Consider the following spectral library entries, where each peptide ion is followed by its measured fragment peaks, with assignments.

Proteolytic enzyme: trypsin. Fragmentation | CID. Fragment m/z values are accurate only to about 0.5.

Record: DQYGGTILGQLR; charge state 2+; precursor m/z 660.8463
416.20 73 y3
473.25 203 y4
474.21 71 y4 isotope
529.21 108
537.91 101
539.17 75
553.96 106
561.33 78
569.23 77 y5-NH3
579.37 70
586.21 142 y5
589.36 68
594.38 78
595.40 73
599.15 126
601.81 97
604.15 93 b6-H2O
606.48 106
607.67 125
609.05 97
610.62 82
611.43 120
617.47 67
622.97 74
625.13 187
626.04 372
627.27 129
628.42 169
629.85 91
630.90 88
633.35 159
634.38 204
639.42 139
640.56 95
642.35 183
643.31 324
644.08 161
644.83 108
646.30 68
647.82 97
648.95 223
649.94 77
651.54 999 p-H2O 2+
652.34 390
653.61 110
694.33 104
699.31 70 y6
710.30 95
748.61 87
774.41 101
800.36 76 y7
805.84 75
810.29 71
830.38 110 b8-H2O
846.47 72
848.43 152 b8
857.50 81 y8
858.73 68
859.68 97
904.31 71
914.50 160 y9
1077.57 141 y10
1078.63 71 y10 isotope
1108.52 132
Reliability: very strong

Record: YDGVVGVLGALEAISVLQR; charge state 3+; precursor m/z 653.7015
291.09 158
293.00 274
303.12 303 y2
361.10 129
363.01 210
414.86 149
416.12 420 y3
417.10 173
431.04 182 b9 2+
458.18 106
507.22 116
515.36 272 y4
540.35 218
555.85 292
556.85 123
566.16 130
570.87 221
571.89 557
572.95 105
577.32 102
580.71 249
584.23 149 y5-H2O
587.50 150 b12 2+
592.23 100
593.83 101
596.68 141
601.35 120
602.33 629 y5
607.18 220
608.01 121
615.17 127
616.04 158
617.15 345
618.01 332
619.13 173
623.54 133
625.31 114
632.95 410
634.03 302
635.17 999 y12 2+
636.12 935
636.92 450
638.03 100
641.99 217
644.51 274
645.29 158
679.49 287 b14 2+
690.29 209 b7
713.90 468 y14 2+ or b15-H2O 2+
715.42 143 y6
716.37 100
723.01 395 b15 2+
725.50 127
763.28 483 y15 2+
764.08 446
779.53 100
796.52 133
803.37 117 b8
806.58 101
827.36 167
829.12 535 b17 2+
1044.50 123 b11
1244.56 175 b13
1245.67 164 b13 isotope
Reliability: very strong

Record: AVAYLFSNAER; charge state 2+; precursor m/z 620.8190
304.18 106 y2
375.14 101 y3
377.09 77
405.11 179 b4
419.15 128
489.22 187 y4
490.15 245
500.08 78
500.96 59
514.38 72
518.27 497 b5
519.27 135 b5 isotope
535.84 324 y9 2+
543.29 64
548.96 65
559.04 68
563.04 66
566.17 65
568.08 59
568.70 61
574.20 80
576.28 460 y5
577.19 105 y5 isotope
580.23 86
584.21 74
585.25 332 y10 2+
586.04 303
587.48 101
588.24 72
589.87 65
591.08 68
594.01 233
594.92 233
597.44 57
598.32 86
602.25 451
603.27 623
604.29 119
608.31 167
609.12 97
610.12 76
611.13 257
612.02 844 p-H2O 2+
612.82 193
665.30 318 b6
666.34 132 b6 isotope
715.64 59
723.33 999 y6
724.35 298 y6 isotope
734.44 65 b7-H2O
735.50 56
752.38 129 b7
800.03 177
801.02 239
812.15 61
836.42 385 y7
837.50 107 y7 isotope
866.27 72 b8
937.43 162 b9
999.47 212 y8
1000.48 100 y8 isotope
1066.42 140 b10
1070.50 318 y9
1071.52 98 y9 isotope
Reliability: very strong